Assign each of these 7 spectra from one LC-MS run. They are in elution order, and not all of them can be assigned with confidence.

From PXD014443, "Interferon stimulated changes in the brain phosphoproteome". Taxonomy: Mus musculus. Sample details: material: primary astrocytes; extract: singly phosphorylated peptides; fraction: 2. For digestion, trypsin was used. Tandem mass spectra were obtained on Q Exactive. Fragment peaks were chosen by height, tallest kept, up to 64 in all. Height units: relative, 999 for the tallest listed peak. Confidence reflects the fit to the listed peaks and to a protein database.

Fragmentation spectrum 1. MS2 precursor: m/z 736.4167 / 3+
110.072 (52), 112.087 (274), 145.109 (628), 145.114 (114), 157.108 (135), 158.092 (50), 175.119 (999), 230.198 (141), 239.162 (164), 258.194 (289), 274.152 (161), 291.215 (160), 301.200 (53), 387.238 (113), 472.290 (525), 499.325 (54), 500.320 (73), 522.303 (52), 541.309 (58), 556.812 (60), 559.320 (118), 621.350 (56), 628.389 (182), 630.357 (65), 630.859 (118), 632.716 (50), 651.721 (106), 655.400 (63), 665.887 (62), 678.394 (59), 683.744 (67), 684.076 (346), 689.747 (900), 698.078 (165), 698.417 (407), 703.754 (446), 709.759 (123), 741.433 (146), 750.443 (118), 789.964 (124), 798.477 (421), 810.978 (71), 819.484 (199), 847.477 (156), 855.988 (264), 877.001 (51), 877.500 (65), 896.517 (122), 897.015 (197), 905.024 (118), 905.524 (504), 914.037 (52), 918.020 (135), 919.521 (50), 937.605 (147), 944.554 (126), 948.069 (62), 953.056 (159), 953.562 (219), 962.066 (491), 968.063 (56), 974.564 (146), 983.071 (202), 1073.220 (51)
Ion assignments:
175.119 y1
628.389 y5
499.325 y7++
258.194 b1
472.290 b3
559.320 b4
522.303 b8++
157.108 y1-H2O
158.092 y1-NH3
819.484 y13-H3PO4++
877.001 y14-H3PO4++
541.309 b4-H2O
741.433 b6-H2O
556.812 b9-H3PO4++
789.964 b12-H3PO4++
230.198 a1
703.754 precursor-H3PO4+++
112.087 R-NH3 immonium
145.109 whole tag
877.500 y14-H3PO4++ isotope
Peptide call: (itraq4)-LVDSLSQRS(ph)PK(itraq4)PSLRR
P(correct): 75%
Next best: (itraq4)-LVDSLS(ph)QRSPK(itraq4)PSLRR - 15%; (itraq4)-LVDSLSQRSPK(itraq4)PS(ph)LRR - 5%
The doubt is over which residue is modified.

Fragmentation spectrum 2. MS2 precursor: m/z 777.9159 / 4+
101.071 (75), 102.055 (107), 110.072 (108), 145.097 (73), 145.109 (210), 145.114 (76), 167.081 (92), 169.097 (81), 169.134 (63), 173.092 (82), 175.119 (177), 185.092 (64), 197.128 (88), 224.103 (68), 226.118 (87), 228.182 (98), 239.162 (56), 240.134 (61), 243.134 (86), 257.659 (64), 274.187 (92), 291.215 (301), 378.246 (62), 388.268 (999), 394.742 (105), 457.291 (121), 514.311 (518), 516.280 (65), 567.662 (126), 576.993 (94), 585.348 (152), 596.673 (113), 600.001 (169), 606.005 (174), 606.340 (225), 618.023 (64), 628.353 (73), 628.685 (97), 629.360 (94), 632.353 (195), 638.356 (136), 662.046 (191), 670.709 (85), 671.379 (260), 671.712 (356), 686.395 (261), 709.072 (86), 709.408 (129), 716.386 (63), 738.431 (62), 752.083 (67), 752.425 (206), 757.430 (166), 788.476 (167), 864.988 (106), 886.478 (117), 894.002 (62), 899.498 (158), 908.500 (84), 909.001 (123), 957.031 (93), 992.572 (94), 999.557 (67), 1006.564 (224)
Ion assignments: -
Peptide call: unassigned

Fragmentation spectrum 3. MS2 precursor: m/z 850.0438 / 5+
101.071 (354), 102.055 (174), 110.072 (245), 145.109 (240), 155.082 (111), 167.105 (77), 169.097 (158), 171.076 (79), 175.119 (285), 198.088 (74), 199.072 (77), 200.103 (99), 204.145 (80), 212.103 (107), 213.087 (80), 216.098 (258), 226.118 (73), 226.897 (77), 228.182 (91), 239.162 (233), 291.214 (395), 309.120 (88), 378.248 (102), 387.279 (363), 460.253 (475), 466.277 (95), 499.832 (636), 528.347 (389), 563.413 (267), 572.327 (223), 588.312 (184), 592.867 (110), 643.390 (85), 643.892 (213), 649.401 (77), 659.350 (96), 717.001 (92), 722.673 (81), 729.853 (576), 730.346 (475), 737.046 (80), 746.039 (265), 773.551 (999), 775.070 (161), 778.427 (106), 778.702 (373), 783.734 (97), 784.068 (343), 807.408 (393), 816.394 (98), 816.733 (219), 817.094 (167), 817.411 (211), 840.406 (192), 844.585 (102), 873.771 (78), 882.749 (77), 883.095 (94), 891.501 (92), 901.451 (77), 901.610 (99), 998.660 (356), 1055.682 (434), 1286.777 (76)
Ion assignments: -
Peptide call: no reliable match

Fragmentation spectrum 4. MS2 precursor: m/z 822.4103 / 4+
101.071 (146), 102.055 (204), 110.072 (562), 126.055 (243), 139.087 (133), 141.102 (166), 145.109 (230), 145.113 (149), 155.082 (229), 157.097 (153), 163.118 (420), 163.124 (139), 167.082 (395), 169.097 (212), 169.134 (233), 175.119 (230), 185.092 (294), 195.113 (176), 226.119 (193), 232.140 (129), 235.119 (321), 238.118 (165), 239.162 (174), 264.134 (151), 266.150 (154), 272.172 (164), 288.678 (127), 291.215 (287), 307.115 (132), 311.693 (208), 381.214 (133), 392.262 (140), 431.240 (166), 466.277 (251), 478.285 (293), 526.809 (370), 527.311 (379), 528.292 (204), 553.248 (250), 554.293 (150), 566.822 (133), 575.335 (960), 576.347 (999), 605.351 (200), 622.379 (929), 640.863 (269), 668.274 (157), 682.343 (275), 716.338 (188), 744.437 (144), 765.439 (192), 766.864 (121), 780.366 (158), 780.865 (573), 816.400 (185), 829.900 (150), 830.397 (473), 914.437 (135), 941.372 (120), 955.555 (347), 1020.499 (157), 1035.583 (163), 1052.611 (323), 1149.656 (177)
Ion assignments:
175.119 y1
272.172 y2
622.379 y5
311.693 y5++
955.555 y8
478.285 y8++
1052.611 y9
526.809 y9++
1149.656 y10
575.335 y10++
765.439 y14++
232.140 b1
605.351 y5-NH3
1035.583 y9-NH3
566.822 y10-NH3++
780.366 b12-H3PO4++
829.900 b13-H3PO4++
381.214 internal-VPSP
431.240 internal-PPHV
528.292 internal-PPPHV
102.055 E immonium
110.072 H immonium
145.109 whole tag
527.311 y9++ isotope
780.865 b12-H3PO4++ isotope
830.397 b13-H3PO4++ isotope
Peptide call: (itraq4)-SHS(ph)DNGTDAFK(itraq4)EVPSPVPPPHVPPRPR selected as M+1
P(correct): 90%
Molecular formula: C137[13C]6H222N41[15N]2O44P
Share of listed intensity explained: 49%

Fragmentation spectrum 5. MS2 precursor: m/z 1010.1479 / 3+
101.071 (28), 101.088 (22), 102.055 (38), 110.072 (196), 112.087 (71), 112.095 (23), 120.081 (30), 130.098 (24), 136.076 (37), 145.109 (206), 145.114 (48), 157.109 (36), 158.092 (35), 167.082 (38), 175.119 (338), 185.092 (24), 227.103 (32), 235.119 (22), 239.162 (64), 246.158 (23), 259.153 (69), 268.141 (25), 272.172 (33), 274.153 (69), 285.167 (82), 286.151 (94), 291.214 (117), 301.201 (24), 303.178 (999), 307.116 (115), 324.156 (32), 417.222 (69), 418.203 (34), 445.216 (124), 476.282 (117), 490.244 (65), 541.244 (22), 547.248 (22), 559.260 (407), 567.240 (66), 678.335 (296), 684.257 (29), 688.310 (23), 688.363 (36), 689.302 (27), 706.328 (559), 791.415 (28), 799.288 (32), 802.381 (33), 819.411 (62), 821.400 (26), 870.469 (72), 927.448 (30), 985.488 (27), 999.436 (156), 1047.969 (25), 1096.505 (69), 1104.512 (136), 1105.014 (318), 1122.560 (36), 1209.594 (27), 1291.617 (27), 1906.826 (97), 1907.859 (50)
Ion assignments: -
Peptide call: no reliable match

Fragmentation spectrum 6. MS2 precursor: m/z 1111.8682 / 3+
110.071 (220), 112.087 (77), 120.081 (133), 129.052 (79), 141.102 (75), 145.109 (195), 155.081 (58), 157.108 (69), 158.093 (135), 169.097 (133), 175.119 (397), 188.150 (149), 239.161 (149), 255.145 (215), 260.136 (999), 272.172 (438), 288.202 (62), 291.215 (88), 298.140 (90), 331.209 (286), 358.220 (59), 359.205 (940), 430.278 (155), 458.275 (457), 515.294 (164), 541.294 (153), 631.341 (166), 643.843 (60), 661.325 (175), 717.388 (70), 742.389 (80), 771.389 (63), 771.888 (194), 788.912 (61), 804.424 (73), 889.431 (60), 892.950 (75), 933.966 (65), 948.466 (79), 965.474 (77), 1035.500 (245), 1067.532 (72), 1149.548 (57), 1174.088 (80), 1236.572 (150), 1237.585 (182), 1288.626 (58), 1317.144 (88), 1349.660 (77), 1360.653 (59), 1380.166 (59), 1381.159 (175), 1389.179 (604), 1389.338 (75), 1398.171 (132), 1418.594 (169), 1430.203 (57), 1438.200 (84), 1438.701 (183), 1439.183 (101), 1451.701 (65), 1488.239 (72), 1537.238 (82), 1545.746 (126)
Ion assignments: -
Peptide call: unknown

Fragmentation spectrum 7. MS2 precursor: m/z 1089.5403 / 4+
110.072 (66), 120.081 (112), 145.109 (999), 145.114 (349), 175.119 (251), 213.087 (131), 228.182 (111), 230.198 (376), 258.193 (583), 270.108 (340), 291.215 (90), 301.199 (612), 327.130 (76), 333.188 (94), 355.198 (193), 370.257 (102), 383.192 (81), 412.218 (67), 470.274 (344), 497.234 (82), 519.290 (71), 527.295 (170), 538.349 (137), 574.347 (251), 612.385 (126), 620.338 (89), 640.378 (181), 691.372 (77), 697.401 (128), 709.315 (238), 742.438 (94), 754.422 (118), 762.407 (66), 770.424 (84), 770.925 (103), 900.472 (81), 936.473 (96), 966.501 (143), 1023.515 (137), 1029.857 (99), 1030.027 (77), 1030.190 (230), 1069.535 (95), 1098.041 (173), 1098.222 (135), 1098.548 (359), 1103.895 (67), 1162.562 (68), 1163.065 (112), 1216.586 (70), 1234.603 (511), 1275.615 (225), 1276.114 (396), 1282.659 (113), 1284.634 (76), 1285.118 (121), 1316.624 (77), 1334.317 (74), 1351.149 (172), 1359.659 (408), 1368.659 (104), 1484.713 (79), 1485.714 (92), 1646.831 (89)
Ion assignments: -
Peptide call: unassigned